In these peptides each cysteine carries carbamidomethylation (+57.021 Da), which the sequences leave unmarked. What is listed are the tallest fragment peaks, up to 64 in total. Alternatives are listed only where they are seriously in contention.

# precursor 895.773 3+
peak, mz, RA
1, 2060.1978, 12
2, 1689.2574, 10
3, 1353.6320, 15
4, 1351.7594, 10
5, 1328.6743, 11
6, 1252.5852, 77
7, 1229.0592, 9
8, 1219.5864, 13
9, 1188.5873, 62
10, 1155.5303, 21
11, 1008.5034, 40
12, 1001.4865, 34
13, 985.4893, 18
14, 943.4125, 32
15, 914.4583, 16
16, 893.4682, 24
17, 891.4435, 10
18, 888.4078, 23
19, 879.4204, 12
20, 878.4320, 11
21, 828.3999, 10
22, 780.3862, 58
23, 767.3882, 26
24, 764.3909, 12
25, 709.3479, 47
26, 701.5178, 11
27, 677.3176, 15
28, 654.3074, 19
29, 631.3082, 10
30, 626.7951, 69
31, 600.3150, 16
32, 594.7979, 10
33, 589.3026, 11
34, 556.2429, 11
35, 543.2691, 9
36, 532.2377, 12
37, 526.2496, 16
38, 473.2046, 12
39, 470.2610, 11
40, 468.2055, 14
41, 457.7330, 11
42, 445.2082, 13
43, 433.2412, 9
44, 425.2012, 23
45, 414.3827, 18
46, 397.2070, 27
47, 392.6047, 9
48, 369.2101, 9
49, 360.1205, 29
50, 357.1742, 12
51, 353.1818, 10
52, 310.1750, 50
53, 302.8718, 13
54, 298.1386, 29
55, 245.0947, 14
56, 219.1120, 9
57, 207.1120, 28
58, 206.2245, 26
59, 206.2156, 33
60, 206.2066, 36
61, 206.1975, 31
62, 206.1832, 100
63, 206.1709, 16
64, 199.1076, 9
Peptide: FSPAEVEQLFALTPM[Oxidation]DLAGNIDYK, 0.99
PTMs: oxidation on M15
Bond coverage: 14 of 23
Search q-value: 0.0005
Protein: Myosin regulatory light chain 2, atrial isoform (Myl7, Q9QVP4)
Peak identities:
207.1120 a(2)
298.1386 int(PAE)
310.1750 y(2)
357.1742 int(VEQ)
360.1205 int(PM[Oxidation]D)
397.2070 int(PAEV)
425.2012 y(3)
433.2412 int(FALT)
470.2610 int(VEQL)
473.2046 int(PM[Oxidation]DL)
526.2496 int(PAEVE)
532.2377 b(5)
594.7979 y(11)-CH4SO 2+
626.7951 y(11) 2+
631.3082 b(6)
654.3074 int(PAEVEQ)
677.3176 y(12) 2+
709.3479 y(6)
780.3862 y(7)
888.4078 b(8)
893.4682 y(8)
1001.4865 b(9)
1008.5034 y(9)
1155.5303 y(10)
1188.5873 y(11)-CH4SO
1219.5864 b(11)
1252.5852 y(11)
1353.6320 y(12)

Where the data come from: Sample origin: Mus musculus. Sample details: treatment: anti-DBT antibody pull-down. The protease used was trypsin. Mass spectrometer Q Exactive, fragmentation HCD.